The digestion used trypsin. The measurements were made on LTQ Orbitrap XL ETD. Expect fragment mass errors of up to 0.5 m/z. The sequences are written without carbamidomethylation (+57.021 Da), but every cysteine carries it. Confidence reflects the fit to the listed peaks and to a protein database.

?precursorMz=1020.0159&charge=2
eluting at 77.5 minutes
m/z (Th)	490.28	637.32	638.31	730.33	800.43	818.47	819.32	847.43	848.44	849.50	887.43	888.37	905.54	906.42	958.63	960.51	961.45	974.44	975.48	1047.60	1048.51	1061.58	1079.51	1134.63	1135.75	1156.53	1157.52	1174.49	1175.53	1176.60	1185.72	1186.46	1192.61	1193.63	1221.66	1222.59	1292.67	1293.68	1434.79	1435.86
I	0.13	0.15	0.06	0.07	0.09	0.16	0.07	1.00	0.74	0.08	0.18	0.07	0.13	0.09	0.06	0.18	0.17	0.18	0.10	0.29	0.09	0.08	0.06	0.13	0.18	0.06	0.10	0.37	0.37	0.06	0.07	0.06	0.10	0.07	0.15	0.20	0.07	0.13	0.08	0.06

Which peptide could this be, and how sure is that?
DFQTIAAASSSLPIFWER [99%]

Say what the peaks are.
847.43 is y6; 1047.60 is y8; 974.44 is b10-H2O; 960.51 is y7; 887.43 is b9-H2O; 818.47 is b8; 1221.66 is y10; 637.32 is y4; 905.54 is b9; 1134.63 is y9; 490.28 is y3; 1192.61 is b12; 906.42 is b9 isotope; 1048.51 is y8 isotope; 800.43 is b8-H2O; 1061.58 is b11-H2O; 1434.79 is y13; 1193.63 is b12 isotope; 730.33 is b7-NH3; 819.32 is b8 isotope; 1292.67 is y11; 638.31 is y4 isotope; 1079.51 is b11; 1435.86 is y13 isotope

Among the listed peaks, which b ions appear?
b8, b9, b11 and b12.

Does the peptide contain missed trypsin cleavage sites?
No, none.

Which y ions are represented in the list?
y3, y4, y6, y7, y8, y9, y10, y11 and y13.

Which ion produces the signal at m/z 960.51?
m/z 960.51 represents y7, namely the last 7 residues (LPIFWER), charge 1+.